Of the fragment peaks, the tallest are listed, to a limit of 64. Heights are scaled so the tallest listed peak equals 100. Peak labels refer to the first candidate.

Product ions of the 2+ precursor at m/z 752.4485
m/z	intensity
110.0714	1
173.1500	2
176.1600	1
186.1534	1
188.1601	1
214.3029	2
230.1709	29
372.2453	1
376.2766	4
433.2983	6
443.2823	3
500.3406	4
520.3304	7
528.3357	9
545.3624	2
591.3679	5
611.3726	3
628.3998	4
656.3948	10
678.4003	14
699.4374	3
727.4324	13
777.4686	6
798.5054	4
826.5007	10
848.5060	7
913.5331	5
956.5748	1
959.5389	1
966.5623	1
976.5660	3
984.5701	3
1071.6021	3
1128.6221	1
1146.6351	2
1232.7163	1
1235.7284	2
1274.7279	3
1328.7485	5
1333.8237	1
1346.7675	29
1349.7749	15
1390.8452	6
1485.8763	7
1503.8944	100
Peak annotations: 376.28 = y1 +K[TMT6plex]; 433.30 = y2 +G; 520.33 = y3 +S; 591.37 = y4 +A; 678.40 = y5 +S; 777.47 = y6 +V; 848.51 = y7 +A; 976.57 = y8 +Q; 1333.82 = y9 +K[TMT6plex]; 1390.85 = y10 +G; 528.34 = b3 +[Acetyl]-AGK[TMT6plex]; 656.39 = b4 +Q; 727.43 = b5 +A; 826.50 = b6 +V; 913.53 = b7 +S; 984.57 = b8 +A; 1071.60 = b9 +S; 1128.62 = b10 +G; 959.54 = y8-NH3; 966.56 = b8-H2O; 500.34 = a3; 628.40 = a4; 699.44 = a5; 798.51 = a6; 956.57 = a8; 1503.89 = precursor; 230.17 = intact tag
Likeliest peptide: [Acetyl]-AGK[TMT6plex]QAVSASGK[TMT6plex]
Confidence: very high, 99%
Mods: acetylation on the N-terminus, a TMT 6/10/11-plex tag on K3 and a TMT 6/10/11-plex tag on K11
Mass error: +0.1 ppm
Organism: Homo sapiens

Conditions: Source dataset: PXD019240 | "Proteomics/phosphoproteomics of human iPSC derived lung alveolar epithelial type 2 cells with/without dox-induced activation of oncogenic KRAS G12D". Biological source: Homo sapiens. Peptides were produced with trypsin as the protease. Instrument | Q Exactive HF-X. Charge deconvolution was applied to those fragments whose charge was readable.